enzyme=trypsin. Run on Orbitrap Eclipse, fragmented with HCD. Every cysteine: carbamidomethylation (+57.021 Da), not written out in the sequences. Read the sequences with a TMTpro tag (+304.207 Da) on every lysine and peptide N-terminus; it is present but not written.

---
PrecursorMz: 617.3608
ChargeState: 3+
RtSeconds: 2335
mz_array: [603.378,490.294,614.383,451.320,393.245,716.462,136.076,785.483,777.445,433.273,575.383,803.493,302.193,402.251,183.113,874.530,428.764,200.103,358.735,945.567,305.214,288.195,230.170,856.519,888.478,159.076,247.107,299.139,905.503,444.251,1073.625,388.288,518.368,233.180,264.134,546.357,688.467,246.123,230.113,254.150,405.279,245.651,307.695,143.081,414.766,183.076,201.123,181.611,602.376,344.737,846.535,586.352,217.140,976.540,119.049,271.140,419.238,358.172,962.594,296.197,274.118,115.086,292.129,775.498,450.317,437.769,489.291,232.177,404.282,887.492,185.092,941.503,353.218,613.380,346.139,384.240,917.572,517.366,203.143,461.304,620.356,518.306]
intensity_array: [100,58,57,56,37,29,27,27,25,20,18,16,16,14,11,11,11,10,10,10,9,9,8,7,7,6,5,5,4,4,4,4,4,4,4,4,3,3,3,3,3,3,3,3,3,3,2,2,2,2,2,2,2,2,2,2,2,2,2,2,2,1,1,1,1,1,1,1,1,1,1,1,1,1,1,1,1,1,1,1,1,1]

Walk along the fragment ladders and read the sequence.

For precursor m/z 617.3608 and charge 3+: neutral mass 1849.061 Da.

y ladder, read from the C-terminal end, beginning with water plus a proton (19.018):
y1 451.320: +432.302 = K(+304.21)
y2 614.383: +163.063 = Y
y3 777.445: +163.062 = Y
y4 905.503: +128.058 = Q
y5 976.540: +71.037 = A
Gap from the last y ion to MH+: 873.53 = residues left unassigned

b ladder, read from the N-terminal end, beginning with a proton (1.007):
b1 433.273: +432.266 = Q with the terminal +304.21
b2 490.294: +57.021 = G
b3 603.378: +113.084 = L/I
b4 716.462: +113.084 = L/I
b5 803.493: +87.031 = S
b6 874.530: +71.037 = A
b7 945.567: +71.037 = A
b8 1073.625: +128.058 = Q
Step from the last b ion to MH+ less water: 758.43 = residues left unassigned

QGLISAAQYYK, calculated mass 1849.059 Da, is the peptide that was matched. Note that the steps do not separate L from I.

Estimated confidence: 0.99
Fragment assignments: 451.32 -> y1; 614.38 -> y2; 307.70 -> y2(2+); 777.45 -> y3; 905.50 -> y4; 976.54 -> y5; 433.27 -> b1; 490.29 -> b2; 603.38 -> b3; 716.46 -> b4; 803.49 -> b5; 874.53 -> b6; 945.57 -> b7; 1073.63 -> b8; 887.49 -> y4-H2O; 888.48 -> y4-NH3; 586.35 -> b3-NH3; 785.48 -> b5-H2O; 856.52 -> b6-H2O; 405.28 -> a1; 575.38 -> a3; 688.47 -> a4; 775.50 -> a5; 846.54 -> a6; 917.57 -> a7; 115.09 -> internal AA-CO; 143.08 -> internal AA; 159.08 -> internal SA; 183.11 -> internal IS-H2O; 200.10 -> internal AQ; 201.12 -> internal IS; 230.11 -> internal SAA; 264.13 -> internal QY-CO; 271.14 -> internal AAQ; 292.13 -> internal QY; 358.17 -> internal SAAQ; 136.08 -> immonium Y; 305.21 -> tag ion